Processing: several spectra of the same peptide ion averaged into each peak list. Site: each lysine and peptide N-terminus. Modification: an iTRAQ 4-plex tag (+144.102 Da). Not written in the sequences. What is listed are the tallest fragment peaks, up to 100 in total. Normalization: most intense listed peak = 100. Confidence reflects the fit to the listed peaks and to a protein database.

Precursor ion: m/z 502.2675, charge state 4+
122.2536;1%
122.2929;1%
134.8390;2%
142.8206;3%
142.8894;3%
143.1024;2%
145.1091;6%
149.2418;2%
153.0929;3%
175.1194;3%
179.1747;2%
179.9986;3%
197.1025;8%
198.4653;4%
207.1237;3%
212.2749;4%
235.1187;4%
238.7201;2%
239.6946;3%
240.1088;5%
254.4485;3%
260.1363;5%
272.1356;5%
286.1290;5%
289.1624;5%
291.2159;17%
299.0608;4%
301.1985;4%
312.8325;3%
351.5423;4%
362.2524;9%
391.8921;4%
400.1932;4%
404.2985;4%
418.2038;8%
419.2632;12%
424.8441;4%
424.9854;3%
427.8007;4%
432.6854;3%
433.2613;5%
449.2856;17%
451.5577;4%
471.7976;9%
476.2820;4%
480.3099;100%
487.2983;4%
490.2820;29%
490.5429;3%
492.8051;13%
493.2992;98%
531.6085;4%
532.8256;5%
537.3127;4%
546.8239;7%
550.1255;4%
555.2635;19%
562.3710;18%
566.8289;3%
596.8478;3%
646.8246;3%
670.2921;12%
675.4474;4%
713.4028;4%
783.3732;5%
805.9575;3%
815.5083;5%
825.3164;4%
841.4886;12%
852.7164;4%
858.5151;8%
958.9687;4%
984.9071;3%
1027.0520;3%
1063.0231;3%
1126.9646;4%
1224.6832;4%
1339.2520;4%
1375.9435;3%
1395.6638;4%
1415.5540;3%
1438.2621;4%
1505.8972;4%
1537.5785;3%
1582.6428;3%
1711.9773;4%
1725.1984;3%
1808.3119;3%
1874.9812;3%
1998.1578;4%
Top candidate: DVKPHNIMIDHENR [0.99]
Elemental formula: C80[13C]6H140N26[15N]2O25S
Peak labels:
145.1091,whole tag
175.1194,y1
260.1363,b1
272.1356,y2-NH3
289.1624,y2
400.1932,y3-H2O
418.2038,y3
433.2613,b5 2+
490.2820,b6 2+
546.8239,b7 2+
555.2635,y4
670.2921,y5
783.3732,y6

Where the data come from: Sample species: Plasmodium falciparum. The spectra were recorded with HCD fragmentation.